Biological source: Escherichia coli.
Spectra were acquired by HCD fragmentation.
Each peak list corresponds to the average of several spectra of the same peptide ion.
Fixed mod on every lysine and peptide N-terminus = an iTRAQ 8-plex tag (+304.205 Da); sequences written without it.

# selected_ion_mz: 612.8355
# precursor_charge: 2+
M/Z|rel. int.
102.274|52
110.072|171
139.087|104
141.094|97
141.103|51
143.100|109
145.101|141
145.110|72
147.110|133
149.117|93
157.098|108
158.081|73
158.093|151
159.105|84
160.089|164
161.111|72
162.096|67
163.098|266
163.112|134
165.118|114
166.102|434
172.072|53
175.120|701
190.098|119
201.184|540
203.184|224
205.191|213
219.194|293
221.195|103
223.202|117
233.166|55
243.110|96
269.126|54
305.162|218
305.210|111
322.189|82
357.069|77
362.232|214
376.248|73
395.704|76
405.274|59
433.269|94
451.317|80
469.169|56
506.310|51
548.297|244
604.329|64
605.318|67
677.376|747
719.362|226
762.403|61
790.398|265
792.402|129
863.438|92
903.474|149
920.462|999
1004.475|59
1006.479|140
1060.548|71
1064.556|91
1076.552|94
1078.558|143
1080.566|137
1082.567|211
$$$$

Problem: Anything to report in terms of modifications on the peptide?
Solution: Nope.

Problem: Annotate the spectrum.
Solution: [(175.120, "y1 +R"), (322.189, "y2 +F"), (506.310, "y4 +AL"), (677.376, "y6 +GN"), (792.402, "y7 +D"), (863.438, "y8 +A"), (362.232, "b1 +G"), (433.269, "b2 +A"), (548.297, "b3 +D"), (605.318, "b4 +G"), (719.362, "b5 +N"), (790.398, "b6 +A"), (903.474, "b7 +L"), (158.093, "y1-NH3"), (305.162, "y2-NH3"), (405.274, "a2"), (762.403, "a6"), (604.329, "p-NH3 2+"), (243.110, "int. GNA"), (305.210, "intact tag")]

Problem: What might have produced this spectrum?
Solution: GADGNALFR (firm)